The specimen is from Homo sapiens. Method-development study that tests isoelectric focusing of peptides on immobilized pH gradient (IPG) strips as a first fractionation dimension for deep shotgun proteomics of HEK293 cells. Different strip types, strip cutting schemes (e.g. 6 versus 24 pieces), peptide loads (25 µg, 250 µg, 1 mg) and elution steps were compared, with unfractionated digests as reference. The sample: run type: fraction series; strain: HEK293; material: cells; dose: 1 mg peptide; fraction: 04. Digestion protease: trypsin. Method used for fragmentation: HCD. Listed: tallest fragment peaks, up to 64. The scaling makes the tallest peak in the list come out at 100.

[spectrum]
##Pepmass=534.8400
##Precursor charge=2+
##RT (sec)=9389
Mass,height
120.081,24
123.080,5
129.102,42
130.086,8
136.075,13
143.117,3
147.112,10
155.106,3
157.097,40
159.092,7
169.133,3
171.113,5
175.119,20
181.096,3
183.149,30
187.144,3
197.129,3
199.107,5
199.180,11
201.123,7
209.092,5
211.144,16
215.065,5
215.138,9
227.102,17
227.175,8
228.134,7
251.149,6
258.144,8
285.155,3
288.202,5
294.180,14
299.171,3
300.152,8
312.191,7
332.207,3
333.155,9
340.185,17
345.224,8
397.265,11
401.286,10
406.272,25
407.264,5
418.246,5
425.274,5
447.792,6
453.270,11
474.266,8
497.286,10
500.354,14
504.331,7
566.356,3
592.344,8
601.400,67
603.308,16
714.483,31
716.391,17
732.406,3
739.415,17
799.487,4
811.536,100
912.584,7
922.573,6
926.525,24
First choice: [Carbamyl]-LTPLTVLLR, confident
Modified residues: carbamylation on the N-terminus; Elemental formula: C49H89N13O13; Theoretical neutral mass: 1067.6703 Da; Matched intensity: 62%; Bond coverage: 8 of 8; Species: Homo sapiens
Ion assignments: 175.119 [y1], 288.202 [y2], 401.286 [y3], 500.354 [y4], 601.400 [y5], 714.483 [y6], 811.536 [y7], 406.272 [y7++], 912.584 [y8], 157.097 [b1], 258.144 [b2], 397.265 [y7-H2O++], 447.792 [y8-H2O++], 129.102 [a1], 171.113 [internal-TP-CO], 181.096 [internal-TP-H2O], 183.149 [internal-PL-CO], 187.144 [internal-LT-CO], 197.129 [internal-LT-H2O], 199.107 [internal-TP], 199.180 [internal-LL-CO], 201.123 [internal-TV], 211.144 [internal-PL], 215.138 [internal-LT], 227.175 [internal-LL], 294.180 [internal-TPL-H2O], 312.191 [internal-TPL]